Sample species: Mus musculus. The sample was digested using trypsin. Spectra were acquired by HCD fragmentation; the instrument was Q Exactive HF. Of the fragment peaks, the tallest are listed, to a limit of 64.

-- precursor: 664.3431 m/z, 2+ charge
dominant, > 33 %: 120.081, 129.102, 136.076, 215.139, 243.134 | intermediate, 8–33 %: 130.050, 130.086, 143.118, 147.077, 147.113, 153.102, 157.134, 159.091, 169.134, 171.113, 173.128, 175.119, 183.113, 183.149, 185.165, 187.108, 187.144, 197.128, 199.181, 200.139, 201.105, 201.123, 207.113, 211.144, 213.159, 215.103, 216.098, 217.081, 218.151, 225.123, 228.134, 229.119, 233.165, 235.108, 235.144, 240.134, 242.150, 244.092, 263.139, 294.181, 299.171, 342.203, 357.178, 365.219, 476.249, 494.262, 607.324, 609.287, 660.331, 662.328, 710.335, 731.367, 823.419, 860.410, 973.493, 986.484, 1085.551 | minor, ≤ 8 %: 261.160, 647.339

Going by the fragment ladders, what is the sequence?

The neutral mass calculated from the precursor m/z 664.3431 and charge 2+ is 1326.672 Da.

The y-ion series, read from the C-terminus, with a start of 19.018 (water plus a proton):
y1 147.113: +128.095 = K
y2 218.151: +71.038 = A
y3 365.219: +147.068 = F
y4 494.262: +129.043 = E
y5 609.287: +115.025 = D
y6 710.335: +101.048 = T
y7 823.419: +113.084 = L/I
y8 986.484: +163.065 = Y
y9 1085.551: +99.067 = V
Beyond the last y ion, up to the whole peptide (MH+): 242.13 = a gap consistent with E + L/I, or K + N

The b series goes from the N-terminus, and its starting value is a proton (1.007):
b2 243.134: +242.127 = a gap consistent with E + L/I, or K + N
b3 342.203: +99.069 = V

From these steps alone: {242.127}VYLTDEFAK. L stands for leucine or isoleucine, which have the same mass.

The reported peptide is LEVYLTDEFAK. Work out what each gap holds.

Gap 242.127 -> LE (242.127)
The whole peptide comes to 1326.671 Da, against 1326.672 measured.

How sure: confident
Peak identities: 147.11 (y1), 218.15 (y2), 365.22 (y3), 494.26 (y4), 609.29 (y5), 710.34 (y6), 823.42 (y7), 986.48 (y8), 1085.55 (y9), 243.13 (b2), 342.20 (b3), 129.10 (y1-H2O), 130.09 (y1-NH3), 200.14 (y2-H2O), 201.12 (y2-NH3), 476.25 (y4-H2O), 225.12 (b2-H2O), 215.14 (a2), 217.08 (internal TD), 229.12 (internal EV), 235.14 (internal VY-CO), 263.14 (internal VY), 120.08 (immonium F), 136.08 (immonium Y)